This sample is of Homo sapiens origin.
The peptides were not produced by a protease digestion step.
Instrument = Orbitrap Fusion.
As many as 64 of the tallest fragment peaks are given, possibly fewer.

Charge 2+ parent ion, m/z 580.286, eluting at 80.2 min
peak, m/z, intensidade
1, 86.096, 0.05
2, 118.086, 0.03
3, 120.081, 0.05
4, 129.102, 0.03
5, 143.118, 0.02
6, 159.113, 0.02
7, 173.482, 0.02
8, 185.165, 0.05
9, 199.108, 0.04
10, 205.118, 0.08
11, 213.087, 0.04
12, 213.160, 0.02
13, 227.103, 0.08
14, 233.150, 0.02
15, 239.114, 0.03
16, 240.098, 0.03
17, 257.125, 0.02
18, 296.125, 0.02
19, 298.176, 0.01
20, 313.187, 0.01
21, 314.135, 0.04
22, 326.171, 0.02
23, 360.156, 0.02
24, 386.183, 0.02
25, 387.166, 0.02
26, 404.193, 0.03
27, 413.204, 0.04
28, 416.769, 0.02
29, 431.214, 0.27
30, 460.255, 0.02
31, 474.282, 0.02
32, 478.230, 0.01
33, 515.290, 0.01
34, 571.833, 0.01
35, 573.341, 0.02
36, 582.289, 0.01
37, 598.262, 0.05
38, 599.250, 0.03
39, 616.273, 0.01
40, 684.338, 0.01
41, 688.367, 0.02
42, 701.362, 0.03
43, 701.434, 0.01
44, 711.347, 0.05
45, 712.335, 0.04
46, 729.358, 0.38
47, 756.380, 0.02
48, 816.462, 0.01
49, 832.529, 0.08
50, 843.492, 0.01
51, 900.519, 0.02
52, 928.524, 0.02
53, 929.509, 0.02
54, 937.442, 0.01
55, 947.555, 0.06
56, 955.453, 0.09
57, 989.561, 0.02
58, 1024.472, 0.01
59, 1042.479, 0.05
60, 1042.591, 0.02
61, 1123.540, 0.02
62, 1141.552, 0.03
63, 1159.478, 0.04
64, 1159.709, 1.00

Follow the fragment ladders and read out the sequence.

With a charge of 2+, the precursor at m/z 580.286 amounts to 1158.557 Da as a neutral molecule.

In the y series, reading runs from the C-terminus and begins at water plus a proton (19.018):
y1 118.086: +99.068 = V
y2 205.118: +87.032 = S
y4 431.214: +226.096 = maybe E + P; order not shown
y(n) 756.380: +325.166 = a gap (residues unknown)
From the final y ion to the full peptide (MH+): 403.18 = a gap (residues unknown)

b ladder as read from the N-terminus, with a proton (1.007) as the base:
b2 257.125: +256.118 = maybe Q + Q
b3 404.193: +147.068 = F
b5 616.273: +212.080 = maybe D + P; order not shown
b6 729.358: +113.085 = L/I
b8 955.453: +226.095 = maybe E + P; order not shown
b9 1042.479: +87.026 = S
What is left from the last b ion to MH+ less water: 99.08 = V

These singly charged ions give only part of the sequence: <gap 256.118>F<gap 212.080>L<gap 226.095>SV. L = Leu or Ile.

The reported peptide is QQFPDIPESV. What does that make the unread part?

Gap 256.118 -> QQ (256.117)
Gap 212.080 -> PD (212.080)
Gap 226.095 -> PE (226.095)
The whole peptide comes to 1158.556 Da, against 1158.557 measured.

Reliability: 99%
Identified fragments: 118.09 -> y1, 205.12 -> y2, 431.21 -> y4, 756.38 -> y7, 257.13 -> b2, 404.19 -> b3, 616.27 -> b5, 729.36 -> b6, 955.45 -> b8, 1042.48 -> b9, 413.20 -> y4-H2O, 239.11 -> b2-H2O, 240.10 -> b2-NH3, 386.18 -> b3-H2O, 387.17 -> b3-NH3, 598.26 -> b5-H2O, 599.25 -> b5-NH3, 711.35 -> b6-H2O, 712.34 -> b6-NH3, 937.44 -> b8-H2O, 1024.47 -> b9-H2O, 701.36 -> a6, 199.11 -> internal PE-CO, 213.09 -> internal PD, 227.10 -> internal PE, 296.13 -> internal PES-H2O, 314.14 -> internal PES, 326.17 -> internal PDI, 360.16 -> internal FPD, 86.10 -> immonium L/I, 120.08 -> immonium F